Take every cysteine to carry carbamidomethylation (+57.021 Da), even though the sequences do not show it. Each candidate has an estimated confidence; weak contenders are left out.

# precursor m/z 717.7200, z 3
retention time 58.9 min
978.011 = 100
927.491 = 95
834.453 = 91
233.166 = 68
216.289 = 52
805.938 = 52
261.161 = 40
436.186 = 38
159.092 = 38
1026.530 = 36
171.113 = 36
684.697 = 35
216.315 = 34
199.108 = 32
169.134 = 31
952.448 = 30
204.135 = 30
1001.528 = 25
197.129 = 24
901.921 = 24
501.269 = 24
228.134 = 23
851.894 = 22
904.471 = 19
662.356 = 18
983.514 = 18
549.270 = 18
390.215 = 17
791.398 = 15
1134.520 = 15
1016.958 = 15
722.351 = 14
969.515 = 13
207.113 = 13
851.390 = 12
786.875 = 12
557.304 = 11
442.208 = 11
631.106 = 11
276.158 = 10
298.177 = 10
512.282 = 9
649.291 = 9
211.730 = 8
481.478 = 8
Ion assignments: y16^2 978.011, y15^2 927.491, y14^2 834.453, y13^2 805.938, y3 436.186, imm(W) 159.092, y17^2 1026.530, int. PT-CO 171.113, y17^3 684.697, int. PT 199.108, a2 169.134, y8 1001.528, b2 197.129, y8^2 501.269, y7 904.471, y5 662.356, y8-H2O 983.514, y4 549.270, y6 791.398, y16-NH3^2 969.515, int. PTWG 442.208, y2 276.158, b3 298.177
ID: VPTWGPLRGWPLELLCEK - near certain, 99%
Theoretical neutral mass: 2150.1347 Da
Precursor error: +1.6 ppm
Protein match: Interleukin enhancer-binding factor 3 (ILF3, Q12906)
Location: 240-257
Taxon: Homo sapiens
Precursor neutral mass: 2150.138 Da
Residues the ladder does not order: P6-W10, E17-K18

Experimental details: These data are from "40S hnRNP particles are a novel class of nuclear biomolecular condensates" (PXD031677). The sample material stems from Homo sapiens. The peptides result from digestion with trypsin.